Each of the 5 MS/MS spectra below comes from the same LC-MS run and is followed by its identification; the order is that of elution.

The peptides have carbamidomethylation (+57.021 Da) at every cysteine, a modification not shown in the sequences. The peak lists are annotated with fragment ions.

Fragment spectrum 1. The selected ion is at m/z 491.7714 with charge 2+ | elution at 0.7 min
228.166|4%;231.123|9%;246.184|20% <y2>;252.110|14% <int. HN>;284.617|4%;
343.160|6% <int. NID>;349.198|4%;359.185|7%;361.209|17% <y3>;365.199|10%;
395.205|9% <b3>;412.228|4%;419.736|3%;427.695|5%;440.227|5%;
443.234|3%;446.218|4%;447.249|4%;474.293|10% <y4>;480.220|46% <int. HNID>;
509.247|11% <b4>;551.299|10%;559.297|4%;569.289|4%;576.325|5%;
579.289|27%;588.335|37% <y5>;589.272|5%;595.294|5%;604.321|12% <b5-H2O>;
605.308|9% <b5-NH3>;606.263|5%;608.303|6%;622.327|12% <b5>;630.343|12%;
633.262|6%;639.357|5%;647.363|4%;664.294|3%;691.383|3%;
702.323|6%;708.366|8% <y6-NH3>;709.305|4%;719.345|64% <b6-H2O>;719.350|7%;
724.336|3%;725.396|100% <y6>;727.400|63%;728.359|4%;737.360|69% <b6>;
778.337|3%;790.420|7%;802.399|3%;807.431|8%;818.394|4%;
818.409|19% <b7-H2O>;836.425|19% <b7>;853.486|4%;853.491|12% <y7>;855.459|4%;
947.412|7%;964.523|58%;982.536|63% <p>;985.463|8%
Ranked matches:
1. EKHNIDVK, probability 0.99
Mods: none
Calculated mass: 981.5243 Da

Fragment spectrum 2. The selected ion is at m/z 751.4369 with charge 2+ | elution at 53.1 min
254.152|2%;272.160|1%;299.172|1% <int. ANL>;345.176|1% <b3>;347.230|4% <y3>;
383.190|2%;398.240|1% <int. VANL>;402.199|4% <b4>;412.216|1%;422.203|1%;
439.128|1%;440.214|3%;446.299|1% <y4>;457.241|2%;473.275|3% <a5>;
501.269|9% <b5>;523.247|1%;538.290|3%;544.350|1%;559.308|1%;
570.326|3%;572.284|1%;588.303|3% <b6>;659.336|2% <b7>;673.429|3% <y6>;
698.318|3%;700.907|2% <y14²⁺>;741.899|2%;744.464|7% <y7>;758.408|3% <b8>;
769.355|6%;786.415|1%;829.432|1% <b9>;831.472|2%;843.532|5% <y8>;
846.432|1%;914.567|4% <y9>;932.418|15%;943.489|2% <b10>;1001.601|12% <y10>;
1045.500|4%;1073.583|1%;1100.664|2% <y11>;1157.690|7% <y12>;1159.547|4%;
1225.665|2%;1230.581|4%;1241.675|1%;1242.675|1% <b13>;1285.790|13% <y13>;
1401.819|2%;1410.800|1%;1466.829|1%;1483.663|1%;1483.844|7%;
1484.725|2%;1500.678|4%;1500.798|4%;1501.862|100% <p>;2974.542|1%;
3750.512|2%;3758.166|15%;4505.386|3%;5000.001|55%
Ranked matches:
1. TDKGVSAVANLVSLK, probability 0.99
Mods: none
Calculated mass: 1500.8512 Da

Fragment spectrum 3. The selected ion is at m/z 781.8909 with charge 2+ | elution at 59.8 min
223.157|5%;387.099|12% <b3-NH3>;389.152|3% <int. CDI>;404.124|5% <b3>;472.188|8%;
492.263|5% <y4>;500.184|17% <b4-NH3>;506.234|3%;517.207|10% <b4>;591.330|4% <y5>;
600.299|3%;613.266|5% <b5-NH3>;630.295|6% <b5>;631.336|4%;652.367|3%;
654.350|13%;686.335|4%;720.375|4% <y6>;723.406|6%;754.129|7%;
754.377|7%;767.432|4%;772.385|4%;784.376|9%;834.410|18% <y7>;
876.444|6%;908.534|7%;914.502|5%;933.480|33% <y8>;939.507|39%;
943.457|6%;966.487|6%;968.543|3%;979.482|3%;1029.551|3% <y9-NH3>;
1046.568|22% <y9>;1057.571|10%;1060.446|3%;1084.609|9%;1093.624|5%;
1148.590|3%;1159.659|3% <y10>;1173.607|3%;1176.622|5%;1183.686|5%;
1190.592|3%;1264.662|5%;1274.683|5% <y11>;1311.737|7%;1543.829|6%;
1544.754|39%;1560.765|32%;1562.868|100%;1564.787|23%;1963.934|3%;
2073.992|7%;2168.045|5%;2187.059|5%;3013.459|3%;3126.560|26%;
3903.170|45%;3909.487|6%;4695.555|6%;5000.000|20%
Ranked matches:
1. QCDIIVNEVSMVR, probability 0.99
Mods: only the fixed ones
Calculated mass: 1561.7592 Da

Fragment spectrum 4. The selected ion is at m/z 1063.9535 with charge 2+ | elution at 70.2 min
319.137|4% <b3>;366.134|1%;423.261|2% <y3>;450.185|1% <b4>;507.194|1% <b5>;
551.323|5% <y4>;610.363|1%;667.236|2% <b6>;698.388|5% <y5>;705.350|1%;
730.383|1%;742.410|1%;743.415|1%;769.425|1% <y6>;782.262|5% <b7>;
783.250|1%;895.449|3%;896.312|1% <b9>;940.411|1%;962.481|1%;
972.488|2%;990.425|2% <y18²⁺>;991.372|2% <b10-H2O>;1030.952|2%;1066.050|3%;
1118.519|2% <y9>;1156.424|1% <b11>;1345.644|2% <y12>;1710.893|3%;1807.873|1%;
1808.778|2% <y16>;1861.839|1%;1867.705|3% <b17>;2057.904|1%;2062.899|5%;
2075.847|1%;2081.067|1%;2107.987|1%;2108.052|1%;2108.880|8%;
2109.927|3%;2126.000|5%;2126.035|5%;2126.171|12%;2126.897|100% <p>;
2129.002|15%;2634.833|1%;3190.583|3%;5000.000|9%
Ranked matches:
1. FGNMGCDGGLM(+15.99)DSAFQYIK, probability 0.99
Mods: oxidation on M11
Calculated mass: 2125.8907 Da

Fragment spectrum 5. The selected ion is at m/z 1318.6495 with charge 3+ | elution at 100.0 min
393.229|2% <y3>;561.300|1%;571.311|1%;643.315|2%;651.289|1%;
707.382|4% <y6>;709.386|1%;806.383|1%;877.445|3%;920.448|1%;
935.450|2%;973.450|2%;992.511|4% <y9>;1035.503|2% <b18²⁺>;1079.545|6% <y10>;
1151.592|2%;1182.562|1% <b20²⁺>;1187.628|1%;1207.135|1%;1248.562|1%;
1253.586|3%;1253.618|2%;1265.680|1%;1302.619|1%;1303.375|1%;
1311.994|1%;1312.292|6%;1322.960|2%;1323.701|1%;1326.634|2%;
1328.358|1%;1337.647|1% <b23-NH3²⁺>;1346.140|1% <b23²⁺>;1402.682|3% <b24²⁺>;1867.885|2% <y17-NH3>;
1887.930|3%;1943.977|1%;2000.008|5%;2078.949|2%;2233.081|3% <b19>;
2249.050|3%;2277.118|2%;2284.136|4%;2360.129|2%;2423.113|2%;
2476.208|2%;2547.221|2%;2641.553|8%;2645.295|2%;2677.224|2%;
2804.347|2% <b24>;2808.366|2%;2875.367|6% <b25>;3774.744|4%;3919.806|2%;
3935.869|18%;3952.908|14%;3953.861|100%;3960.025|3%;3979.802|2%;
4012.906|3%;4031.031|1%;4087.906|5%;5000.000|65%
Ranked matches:
1. GVTFLFTDNEIKDEAFLEYMNNVLASGEVSNLFAR, probability 0.90
Mods: none
Calculated mass: 3952.9193 Da

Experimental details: Taxon: Adineta vaga. Experimental condition: material: whole animal soluble protein extract. Proteolysis was carried out with trypsin. Spectra from timsTOF Pro.